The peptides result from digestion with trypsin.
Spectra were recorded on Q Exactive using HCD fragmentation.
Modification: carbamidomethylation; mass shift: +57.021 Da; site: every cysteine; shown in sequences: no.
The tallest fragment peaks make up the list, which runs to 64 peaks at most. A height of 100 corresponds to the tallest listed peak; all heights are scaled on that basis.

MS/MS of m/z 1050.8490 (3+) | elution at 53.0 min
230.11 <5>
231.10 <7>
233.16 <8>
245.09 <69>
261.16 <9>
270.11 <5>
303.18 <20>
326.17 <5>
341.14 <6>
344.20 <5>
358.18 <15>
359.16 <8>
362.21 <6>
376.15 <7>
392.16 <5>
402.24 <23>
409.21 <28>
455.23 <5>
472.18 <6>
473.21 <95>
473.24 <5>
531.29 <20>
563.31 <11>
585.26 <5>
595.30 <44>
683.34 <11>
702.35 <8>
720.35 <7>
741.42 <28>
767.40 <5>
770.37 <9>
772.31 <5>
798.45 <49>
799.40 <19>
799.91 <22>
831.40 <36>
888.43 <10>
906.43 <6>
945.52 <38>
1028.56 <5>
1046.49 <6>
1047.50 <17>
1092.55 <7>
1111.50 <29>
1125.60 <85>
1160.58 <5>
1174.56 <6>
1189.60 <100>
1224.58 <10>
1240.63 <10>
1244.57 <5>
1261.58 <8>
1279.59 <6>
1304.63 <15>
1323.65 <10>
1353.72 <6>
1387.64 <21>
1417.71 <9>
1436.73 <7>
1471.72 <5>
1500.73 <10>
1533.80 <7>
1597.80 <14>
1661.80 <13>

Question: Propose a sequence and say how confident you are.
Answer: LFTEQTWGTQSPLPM[Oxidation]LDPM[Oxidation]FGPIEVGAR
P(correct): 0.99

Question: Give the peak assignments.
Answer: internal QT 230.11, internal TE 231.10, a2 233.16, internal PM[Oxidation] 245.09, b2 261.16, y3 303.18, internal LDP 326.17, internal TEQ-H2O 341.14, b3-H2O 344.20, internal LPM[Oxidation] 358.18, internal TEQ 359.16, b3 362.21, internal M[Oxidation]LD 376.15, internal PM[Oxidation]F 392.16, y4 402.24, internal PLPM[Oxidation] 455.23, internal PM[Oxidation]LD 473.21, b4-H2O 473.24, y5 531.29, y11-CH4SO++ 563.31, y11++ 595.30, internal PLPM[Oxidation]LD 683.34, b6-H2O 702.35, b6 720.35, y7 741.42, y8 798.45, y15-CH4SO++ 799.40, y15-CH4SO++ iso1 799.91, y15++ 831.40, b7-H2O 888.43, b7 906.43, y9 945.52, b9-H2O 1046.49, y10 1092.55, y11-CH4SO 1125.60, b10-H2O 1174.56, y11 1189.60, y12-CH4SO 1240.63, b11-H2O 1261.58, b11 1279.59, y12 1304.63, y13-CH4SO 1353.72, y13 1417.71, b13-H2O 1471.72, y15-CH4SO 1597.80, y15 1661.80

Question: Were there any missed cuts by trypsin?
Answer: Missed sites: 0.

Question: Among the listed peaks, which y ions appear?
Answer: y3, y4, y5, y7, y8, y9, y10, y11, y12, y13 and y15.

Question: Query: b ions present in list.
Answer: b2, b3, b6, b7 and b11.